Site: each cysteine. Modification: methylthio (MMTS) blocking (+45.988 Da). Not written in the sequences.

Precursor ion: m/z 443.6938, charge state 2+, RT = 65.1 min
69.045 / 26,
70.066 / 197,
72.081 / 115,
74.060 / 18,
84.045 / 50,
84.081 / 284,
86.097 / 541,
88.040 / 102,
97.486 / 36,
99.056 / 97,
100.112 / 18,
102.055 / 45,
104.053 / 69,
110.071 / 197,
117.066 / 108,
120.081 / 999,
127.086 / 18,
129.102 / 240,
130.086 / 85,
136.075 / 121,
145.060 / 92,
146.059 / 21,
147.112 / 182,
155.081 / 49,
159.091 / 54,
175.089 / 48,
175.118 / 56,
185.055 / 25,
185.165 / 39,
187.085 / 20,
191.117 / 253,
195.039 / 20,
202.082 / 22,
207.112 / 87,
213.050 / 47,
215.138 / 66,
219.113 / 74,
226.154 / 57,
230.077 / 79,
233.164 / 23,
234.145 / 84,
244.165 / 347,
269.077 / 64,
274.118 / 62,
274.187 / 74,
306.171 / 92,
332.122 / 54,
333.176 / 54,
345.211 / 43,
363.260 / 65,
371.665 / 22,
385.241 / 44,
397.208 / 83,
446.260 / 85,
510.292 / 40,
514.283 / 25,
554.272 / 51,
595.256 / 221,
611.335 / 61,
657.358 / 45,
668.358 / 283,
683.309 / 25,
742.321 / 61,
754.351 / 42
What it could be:
1. GSFCTTPK [99%]
Modified residues: only the fixed ones
Formula: C37H59N9O12S2
Monoisotopic mass: 885.3725 Da
Share of listed intensity explained: 46%
Neutral mass: 885.373 Da
Order not fixed by the main ion series: G1-S2
Annotation: imm P = 70.066; imm T = 74.060; imm K-NH3 = 84.081; a2 = 117.066; imm F = 120.081; y1-H2O = 129.102; y1-NH3 = 130.086; b2 = 145.060; y1 = 147.112; y2-H2O = 226.154; y2 = 244.165; b3-H2O = 274.118; y3 = 345.211; y6++ = 371.665; y4 = 446.260; y5 = 595.256; y6 = 742.321

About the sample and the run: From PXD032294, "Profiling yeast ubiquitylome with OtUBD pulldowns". Sample organism: Saccharomyces cerevisiae. Digestion of the proteins employed trypsin. What were the spectra measured on? Q Exactive.